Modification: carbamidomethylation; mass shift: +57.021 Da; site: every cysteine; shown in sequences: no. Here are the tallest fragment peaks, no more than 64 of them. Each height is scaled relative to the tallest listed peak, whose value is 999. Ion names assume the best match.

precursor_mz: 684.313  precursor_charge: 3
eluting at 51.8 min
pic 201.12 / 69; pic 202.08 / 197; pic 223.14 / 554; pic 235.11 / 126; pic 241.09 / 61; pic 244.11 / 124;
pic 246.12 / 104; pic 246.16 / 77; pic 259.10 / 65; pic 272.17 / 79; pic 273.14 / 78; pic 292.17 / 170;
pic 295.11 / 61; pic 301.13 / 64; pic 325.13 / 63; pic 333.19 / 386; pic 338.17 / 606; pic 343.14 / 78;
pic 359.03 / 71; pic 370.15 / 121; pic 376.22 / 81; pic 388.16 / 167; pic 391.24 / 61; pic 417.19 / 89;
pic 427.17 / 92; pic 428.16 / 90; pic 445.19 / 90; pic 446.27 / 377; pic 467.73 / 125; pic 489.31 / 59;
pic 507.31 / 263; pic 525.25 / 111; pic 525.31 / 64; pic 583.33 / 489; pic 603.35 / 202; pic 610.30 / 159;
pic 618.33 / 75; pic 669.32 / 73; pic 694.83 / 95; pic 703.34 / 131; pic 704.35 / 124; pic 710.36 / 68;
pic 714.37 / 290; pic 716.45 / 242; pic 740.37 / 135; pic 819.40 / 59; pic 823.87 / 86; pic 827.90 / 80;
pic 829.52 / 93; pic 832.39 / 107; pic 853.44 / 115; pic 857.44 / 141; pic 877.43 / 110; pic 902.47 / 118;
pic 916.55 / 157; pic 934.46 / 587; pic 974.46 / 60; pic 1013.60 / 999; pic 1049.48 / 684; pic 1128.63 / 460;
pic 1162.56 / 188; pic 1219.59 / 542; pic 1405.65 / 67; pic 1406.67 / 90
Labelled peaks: 246.16 = y2+ | 333.19 = y3+ | 446.27 = y4+ | 583.33 = y5+ | 292.17 = y5++ | 714.37 = y6+ | 877.43 = y7+ | 934.46 = y8+ | 467.73 = y8++ | 1049.48 = y9+ | 525.25 = y9++ | 1162.56 = y10+ | 1219.59 = y11+ | 610.30 = y11++ | 703.34 = y12++ | 832.39 = y15++ | 202.08 = b2+ | 388.16 = b3+ | 445.19 = b4+ | 694.83 = y12-NH3++ | 823.87 = y15-NH3++ | 370.15 = b3-H2O+ | 427.17 = b4-H2O+ | 428.16 = b4-NH3+ | 417.19 = a4+ | 201.12 = IS internal | 241.09 = GSN-H2O internal | 244.11 = WG internal | 259.10 = GSN internal | 273.14 = NW-CO internal | 301.13 = NW internal
Candidate: NSWGSNWGIDGYMHISAR
Conf.: 99%
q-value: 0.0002; Organism: Galleria mellonella; Measured neutral mass: 2049.917 Da; Residues the ladder does not order: N1-S2, S5-N6, A17-R18

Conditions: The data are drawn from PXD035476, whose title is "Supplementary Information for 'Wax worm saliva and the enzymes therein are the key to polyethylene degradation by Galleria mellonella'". Biological source: Galleria mellonella. Recorded for this sample: material: saliva; time: larva; medium: beeswax. Proteins were digested with trypsin. The measurements were made on Q Exactive HF.